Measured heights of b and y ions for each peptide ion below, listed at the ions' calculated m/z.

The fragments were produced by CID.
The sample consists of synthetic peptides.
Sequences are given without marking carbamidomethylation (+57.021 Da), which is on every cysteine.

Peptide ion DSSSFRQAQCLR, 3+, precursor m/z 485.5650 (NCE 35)
175.119	8	y1
203.066	10	b2
288.203	2	y2
324.168	2	y5(2+)
404.683	3	b7(2+)
440.201	8	b8(2+)
448.234	8	y3
466.248	15	y7(2+)
504.231	3	b9(2+)
539.782	18	y8(2+)
576.292	11	y4
583.298	40	y9(2+)
584.246	8	b10(2+)
626.814	100	y10(2+)
647.329	3	y5
670.330	2	y11(2+)

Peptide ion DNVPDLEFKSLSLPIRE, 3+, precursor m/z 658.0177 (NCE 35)
230.077	7	b2
329.146	6	b3
514.298	13	y4
595.351	2	y10(2+)
627.382	3	y5
629.819	4	b11(2+)
673.335	1	b12(2+)
714.414	11	y6
716.414	2	y12(2+)
729.877	4	b13(2+)
773.927	1	y13(2+)
822.454	100	y14(2+)
871.988	10	y15(2+)
912.996	2	b16(2+)

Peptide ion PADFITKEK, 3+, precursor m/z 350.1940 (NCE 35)
147.113	12	y1
169.097	13	b2
202.629	6	y3(2+)
253.153	20	y4(2+)
276.155	8	y2
284.124	28	b3
309.695	6	y5(2+)
383.229	44	y6(2+)
387.213	4	b7(2+)
404.250	26	y3
431.193	78	b4
440.742	24	y7(2+)
451.735	18	b8(2+)
476.261	86	y8(2+)
505.298	100	y4
544.277	13	b5
618.382	8	y5
645.324	3	b6
765.451	2	y6
773.419	1	b7

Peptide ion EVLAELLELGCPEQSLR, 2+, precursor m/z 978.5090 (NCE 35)
375.235	5	y3
503.294	4	y4
542.282	2	b5
655.366	7	b6
729.389	76	y6
768.450	12	b7
807.911	2	y14(2+)
864.453	1	y15(2+)
889.420	67	y7
897.493	34	b8
946.441	100	y8
1010.577	44	b9
1059.525	32	y9
1067.598	41	b10
1188.568	23	y10
1227.629	39	b11
1301.652	8	y11
1414.736	4	y12
1453.724	2	b13
1581.783	6	b14
1668.815	2	b15
1781.899	4	b16

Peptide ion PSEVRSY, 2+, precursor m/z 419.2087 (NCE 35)
182.081	6	y1
185.092	24	b2
269.113	4	y2
285.156	4	b5(2+)
314.135	10	b3
328.672	9	b6(2+)
370.682	1	y6(2+)
413.203	11	b4
425.214	10	y3
524.283	42	y4
569.304	4	b5
653.325	87	y5
656.336	3	b6
740.357	100	y6

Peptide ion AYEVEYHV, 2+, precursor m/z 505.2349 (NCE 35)
235.108	49	b2
255.145	4	y2
364.150	25	b3
388.185	3	y6(2+)
418.208	19	y3
446.695	10	b7(2+)
463.219	16	b4
469.716	12	y7(2+)
547.251	34	y4
592.261	8	b5
646.320	63	y5
755.325	3	b6
775.362	100	y6
892.384	5	b7

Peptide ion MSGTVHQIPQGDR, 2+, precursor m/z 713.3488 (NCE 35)
347.167	2	y3
377.149	2	b4
475.226	4	y4
476.217	18	b5
525.278	5	y9(2+)
568.779	1	b11(2+)
572.279	100	y5
575.802	3	y10(2+)
604.313	16	y11(2+)
613.276	15	b6
647.829	10	y12(2+)
685.363	34	y6
741.335	17	b7
813.421	26	y7
854.419	55	b8
950.480	45	y8
951.472	19	b9
1049.549	5	y9
1079.530	3	b10
1251.579	7	b12

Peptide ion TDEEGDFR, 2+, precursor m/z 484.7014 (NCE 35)
175.119	6	y1
217.082	35	b2
322.187	56	y2
346.124	17	b3
376.664	8	y6(2+)
434.178	4	y7(2+)
437.214	7	y3
475.167	100	b4
494.236	43	y4
532.189	2	b5
623.278	37	y5
647.216	22	b6
752.321	80	y6
794.284	4	b7
867.348	5	y7